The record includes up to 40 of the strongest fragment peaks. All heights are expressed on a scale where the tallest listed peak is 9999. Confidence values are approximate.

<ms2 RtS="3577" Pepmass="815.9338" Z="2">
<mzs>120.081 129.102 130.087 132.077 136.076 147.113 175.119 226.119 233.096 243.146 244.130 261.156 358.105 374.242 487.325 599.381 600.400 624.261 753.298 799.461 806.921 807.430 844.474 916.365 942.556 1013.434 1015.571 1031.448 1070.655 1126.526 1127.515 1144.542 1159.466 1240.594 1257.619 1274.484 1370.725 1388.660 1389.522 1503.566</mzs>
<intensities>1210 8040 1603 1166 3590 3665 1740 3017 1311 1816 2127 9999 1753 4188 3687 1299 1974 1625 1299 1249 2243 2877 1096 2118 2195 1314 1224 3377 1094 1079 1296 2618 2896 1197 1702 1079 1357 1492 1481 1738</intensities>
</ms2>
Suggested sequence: EMDANKENVILINK [99%]
Modifications: none | Elemental formula: C69H119N19O24S | Matched intensity: 68% | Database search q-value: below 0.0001 | Measured neutral mass: 1629.853 Da | Residues whose order the peaks leave open: E1-N5, E7-V9
Assignments: y1-H2O 129.102 | y1-NH3 130.087 | y1 147.113 | a2 233.096 | y2-H2O 243.146 | y2-NH3 244.130 | y2 261.156 | b3-H2O 358.105 | y3 374.242 | y4 487.325 | y5 600.400 | parent-H2O(2+) 806.921 | parent-NH3(2+) 807.430 | y8 942.556 | b9-H2O 1013.434 | b9 1031.448 | y9 1070.655 | b10-H2O 1126.526 | b10-NH3 1127.515 | b10 1144.542 | b11-NH3 1240.594 | b11 1257.619 | b12 1370.725

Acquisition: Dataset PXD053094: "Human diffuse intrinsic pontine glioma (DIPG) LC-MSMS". This sample is of Homo sapiens origin. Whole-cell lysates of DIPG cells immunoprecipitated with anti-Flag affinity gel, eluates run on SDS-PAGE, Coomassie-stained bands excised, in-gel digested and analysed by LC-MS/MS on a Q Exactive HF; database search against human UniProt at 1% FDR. Sample conditions: material: anti-Flag immunoprecipitate from whole-cell lysate; extract: Flag affinity pull-down, SDS-PAGE gel bands. The proteins had been digested by trypsin. Spectra were acquired by HCD fragmentation; the instrument was Q Exactive HF.